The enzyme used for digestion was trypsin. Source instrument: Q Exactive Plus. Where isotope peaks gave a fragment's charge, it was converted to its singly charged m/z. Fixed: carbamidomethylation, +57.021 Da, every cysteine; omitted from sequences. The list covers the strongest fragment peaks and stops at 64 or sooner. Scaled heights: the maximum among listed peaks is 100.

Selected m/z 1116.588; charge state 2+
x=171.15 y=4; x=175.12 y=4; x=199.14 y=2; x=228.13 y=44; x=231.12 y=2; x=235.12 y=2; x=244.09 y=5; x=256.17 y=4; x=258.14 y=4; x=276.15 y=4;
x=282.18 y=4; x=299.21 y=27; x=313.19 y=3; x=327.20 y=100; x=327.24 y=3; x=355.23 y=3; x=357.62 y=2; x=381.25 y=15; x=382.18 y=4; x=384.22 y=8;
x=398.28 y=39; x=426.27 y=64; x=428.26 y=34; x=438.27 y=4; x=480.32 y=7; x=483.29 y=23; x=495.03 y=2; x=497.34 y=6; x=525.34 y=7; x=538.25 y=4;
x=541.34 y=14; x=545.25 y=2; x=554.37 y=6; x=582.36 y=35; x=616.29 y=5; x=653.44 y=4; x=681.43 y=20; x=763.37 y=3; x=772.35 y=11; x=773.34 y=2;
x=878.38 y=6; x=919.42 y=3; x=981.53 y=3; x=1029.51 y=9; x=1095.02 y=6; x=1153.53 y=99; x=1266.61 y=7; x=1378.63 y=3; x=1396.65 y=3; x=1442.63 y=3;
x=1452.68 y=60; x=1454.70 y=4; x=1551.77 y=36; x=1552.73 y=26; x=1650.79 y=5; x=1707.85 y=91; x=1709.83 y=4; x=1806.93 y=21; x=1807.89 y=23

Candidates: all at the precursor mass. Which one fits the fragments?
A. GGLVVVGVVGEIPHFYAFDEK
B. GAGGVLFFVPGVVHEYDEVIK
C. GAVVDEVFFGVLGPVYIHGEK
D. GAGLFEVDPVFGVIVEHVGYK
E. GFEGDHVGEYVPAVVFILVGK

A, GGLVVVGVVGEIPHFYAFDEK. The number of matched b and y ions is 17 for A, 0 for B, 3 for C, 0 for D and 0 for E.

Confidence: 0.99
Explained peaks: 276.15 y2, 538.25 y4, 772.35 y6, 919.42 y7, 1153.53 y9, 1266.61 y10, 1452.68 y12, 1551.77 y13, 1650.79 y14, 1707.85 y15, 1806.93 y16, 228.13 b3, 327.20 b4, 426.27 b5, 525.34 b6, 582.36 b7, 681.43 b8, 258.14 y2-18, 1378.63 y11-17, 299.21 a4, 398.28 a5, 497.34 a6, 554.37 a7, 171.15 int. VV-28, 199.14 int. VV, 235.12 int. PH, 256.17 int. VVG, 313.19 int. GVVG, 355.23 int. VVVG, 545.25 int. PHFY, 616.29 int. PHFYA